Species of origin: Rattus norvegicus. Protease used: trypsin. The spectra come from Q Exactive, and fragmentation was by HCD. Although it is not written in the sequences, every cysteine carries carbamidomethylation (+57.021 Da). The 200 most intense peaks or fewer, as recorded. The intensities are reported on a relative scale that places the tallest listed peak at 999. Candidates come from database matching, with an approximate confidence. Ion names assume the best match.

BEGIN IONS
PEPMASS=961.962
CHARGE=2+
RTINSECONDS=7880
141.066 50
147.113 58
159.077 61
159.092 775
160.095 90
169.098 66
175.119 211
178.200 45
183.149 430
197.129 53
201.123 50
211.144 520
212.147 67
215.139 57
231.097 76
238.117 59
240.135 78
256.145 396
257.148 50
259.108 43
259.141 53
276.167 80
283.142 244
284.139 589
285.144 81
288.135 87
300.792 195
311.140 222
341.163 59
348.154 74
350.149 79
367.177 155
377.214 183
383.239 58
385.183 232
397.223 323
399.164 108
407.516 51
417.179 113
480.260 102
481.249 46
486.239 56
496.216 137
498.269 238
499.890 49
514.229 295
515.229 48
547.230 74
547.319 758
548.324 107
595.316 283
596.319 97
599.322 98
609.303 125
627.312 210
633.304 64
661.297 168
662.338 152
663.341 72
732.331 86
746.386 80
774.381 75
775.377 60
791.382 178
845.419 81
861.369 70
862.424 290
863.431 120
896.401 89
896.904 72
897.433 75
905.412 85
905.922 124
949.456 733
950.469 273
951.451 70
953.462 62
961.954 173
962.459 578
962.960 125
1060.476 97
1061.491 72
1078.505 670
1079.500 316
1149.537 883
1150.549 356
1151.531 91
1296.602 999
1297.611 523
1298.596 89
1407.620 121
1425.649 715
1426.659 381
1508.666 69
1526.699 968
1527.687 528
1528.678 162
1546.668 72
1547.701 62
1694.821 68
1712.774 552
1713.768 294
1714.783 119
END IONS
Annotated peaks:
m/z 175.119: y(1)
m/z 276.167: y(2)
m/z 377.214: y(3)
m/z 547.319: y(5)
m/z 791.382: y(7)
m/z 862.424: y(8)
m/z 949.456: y(9)
m/z 1078.505: y(10)
m/z 1149.537: y(11)
m/z 1296.602: y(12)
m/z 1425.649: y(13)
m/z 1526.699: y(14)
m/z 1712.774: y(15)
m/z 905.412: y(16)(2+)
m/z 211.144: b(2)
m/z 397.223: b(3)
m/z 498.269: b(4)
m/z 627.312: b(5)
m/z 774.381: b(6)
m/z 845.419: b(7)
m/z 259.141: y(2)-NH3
m/z 480.260: b(4)-H2O
m/z 609.303: b(5)-H2O
m/z 183.149: a(2)
m/z 599.322: a(5)
m/z 746.386: a(6)
m/z 961.954: parent(2+)
m/z 141.066: int SA-H2O
m/z 159.077: int SA
m/z 197.129: int LT-H2O
m/z 215.139: int LT
m/z 231.097: int TE
m/z 256.145: int PW-CO
m/z 284.139: int PW
m/z 288.135: int WT
m/z 348.154: int EFA
m/z 367.177: int PWT-H2O
m/z 385.183: int PWT
m/z 399.164: int WTE-H2O
m/z 417.179: int WTE
m/z 514.229: int PWTE
m/z 661.297: int PWTEF
m/z 732.331: int PWTEFA
m/z 159.092: imm(W)
m/z 160.095: imm(W) M+1
m/z 212.147: b(2) M+1
m/z 257.148: int PW-CO M+1
m/z 285.144: int PW M+1
m/z 515.229: int PWTE M+1
m/z 548.324: y(5) M+1
m/z 863.431: y(8) M+1
m/z 905.922: y(16)(2+) M+1
m/z 1079.500: y(10) M+1
m/z 1150.549: y(11) M+1
m/z 1297.611: y(12) M+1
m/z 1426.659: y(13) M+1
m/z 1713.768: y(15) M+1
m/z 1714.783: y(15) M+2
ID: LPWTEFAESAEDGLTTR
Estimated confidence: 0.99
Modifications: none | Chemical formula: C85H127N21O30 | Intensity explained: 75% | Bonds covered: 14 of 16 | Protein match: Beta-ureidopropionase (Upb1, Q03248) | Position in protein: 133-149 | Protein's organism: Rattus norvegicus | Observed mass: 1921.909 Da | Residues the ladder does not order: E11-D12, G13-L14